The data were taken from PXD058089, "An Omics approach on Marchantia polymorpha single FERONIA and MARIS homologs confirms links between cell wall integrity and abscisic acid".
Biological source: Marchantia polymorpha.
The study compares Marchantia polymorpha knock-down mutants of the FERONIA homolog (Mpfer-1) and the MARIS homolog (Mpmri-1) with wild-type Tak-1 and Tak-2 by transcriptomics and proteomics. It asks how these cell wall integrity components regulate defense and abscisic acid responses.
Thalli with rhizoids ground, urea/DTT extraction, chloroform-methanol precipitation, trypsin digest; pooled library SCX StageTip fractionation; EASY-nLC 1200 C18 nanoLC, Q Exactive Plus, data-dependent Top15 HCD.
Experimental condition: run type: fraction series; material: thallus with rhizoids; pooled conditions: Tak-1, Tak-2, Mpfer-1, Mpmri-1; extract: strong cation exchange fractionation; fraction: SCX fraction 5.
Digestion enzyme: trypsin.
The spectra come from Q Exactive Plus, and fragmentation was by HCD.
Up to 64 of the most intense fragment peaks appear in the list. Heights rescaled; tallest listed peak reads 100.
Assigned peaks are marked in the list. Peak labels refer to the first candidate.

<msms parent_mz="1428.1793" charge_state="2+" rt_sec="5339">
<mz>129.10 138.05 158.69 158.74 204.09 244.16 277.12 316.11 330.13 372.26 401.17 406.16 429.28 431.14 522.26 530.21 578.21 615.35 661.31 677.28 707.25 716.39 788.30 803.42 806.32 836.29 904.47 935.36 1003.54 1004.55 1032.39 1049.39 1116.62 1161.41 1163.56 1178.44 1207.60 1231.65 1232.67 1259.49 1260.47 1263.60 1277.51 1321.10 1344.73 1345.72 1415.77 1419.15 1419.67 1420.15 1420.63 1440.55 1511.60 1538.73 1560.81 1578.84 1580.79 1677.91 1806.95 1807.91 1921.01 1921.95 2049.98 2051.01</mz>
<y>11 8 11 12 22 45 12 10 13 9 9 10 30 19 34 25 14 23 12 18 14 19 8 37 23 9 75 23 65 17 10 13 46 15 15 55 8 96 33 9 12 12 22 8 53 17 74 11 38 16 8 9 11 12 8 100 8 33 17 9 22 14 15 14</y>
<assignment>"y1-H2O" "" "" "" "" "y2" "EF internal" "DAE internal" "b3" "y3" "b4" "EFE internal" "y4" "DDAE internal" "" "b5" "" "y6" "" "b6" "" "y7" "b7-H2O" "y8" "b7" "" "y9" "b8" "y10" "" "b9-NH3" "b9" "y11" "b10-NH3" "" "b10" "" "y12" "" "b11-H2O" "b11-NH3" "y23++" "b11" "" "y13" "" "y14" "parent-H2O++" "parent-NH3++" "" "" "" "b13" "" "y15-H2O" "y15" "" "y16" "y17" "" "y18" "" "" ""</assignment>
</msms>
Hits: {"VDDAEFEENEVYAIDIVTSTGEGKPK": "99%"}
Modified residues: none
Formula: C124H191N29O48
Share of listed intensity explained: 77%
Bonds covered: 21 of 25
Organism: Marchantia polymorpha
Precursor neutral mass: 2854.344 Da
Residues the ladder does not order: V1-D3, G21-E22, P25-K26